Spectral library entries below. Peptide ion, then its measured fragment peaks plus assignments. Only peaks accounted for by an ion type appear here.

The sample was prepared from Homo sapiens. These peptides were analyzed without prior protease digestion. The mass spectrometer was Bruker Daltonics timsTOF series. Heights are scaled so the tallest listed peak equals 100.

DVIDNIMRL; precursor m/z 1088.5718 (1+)
646.364 | 100 y(5) / 973.546 | 54 y(8) / 1071.539 | 40 precursor-NH3 / 957.471 | 20 b(8) / 670.345 | 16 b(6) / 1070.576 | 12 precursor-H2O / 629.338 | 10 y(5)-NH3 / 743.385 | 8 y(6)-H2O
557.254 | 7 b(5) / 653.300 | 7 b(6)-NH3 / 642.341 | 6 a(6) / 540.224 | 5 b(5)-NH3 / 801.389 | 4 b(7) / 784.349 | 4 b(7)-NH3 / 419.237 | 4 y(3) / 343.164 | 4 int IDN
328.183 | 3 b(3) / 761.407 | 3 y(6) / 955.537 | 3 y(8)-H2O
Confidence: 99%

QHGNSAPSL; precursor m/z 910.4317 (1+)
893.413 | 100 precursor-NH3 / 892.413 | 47 precursor-H2O / 595.253 | 43 b(6) / 577.227 | 28 b(6)-H2O / 779.346 | 16 b(8) / 507.196 | 16 b(5)-NH3 / 782.368 | 12 y(8) / 645.313 | 8 y(7)
762.325 | 7 b(8)-NH3 / 524.215 | 6 b(5) / 567.265 | 6 a(6) / 419.179 | 4 b(4)-H2O / 316.185 | 3 y(3) / 588.278 | 3 y(6) / 387.222 | 3 y(4)
Confidence: 99%

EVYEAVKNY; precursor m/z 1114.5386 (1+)
592.257 | 100 b(5) / 1097.508 | 100 precursor-NH3 / 933.455 | 63 b(8) / 691.325 | 43 b(6) / 424.216 | 32 y(3) / 1096.524 | 29 precursor-H2O / 886.421 | 29 y(7) / 916.434 | 28 b(8)-NH3
521.221 | 25 b(4) / 564.259 | 19 a(5) / 692.338 | 16 b(6) M+1 / 523.278 | 13 y(4) / 915.452 | 11 b(8)-H2O / 364.146 | 10 int YEA / 985.493 | 8 y(8) / 673.319 | 8 b(6)-H2O
905.476 | 7 a(8)
Confidence: 99%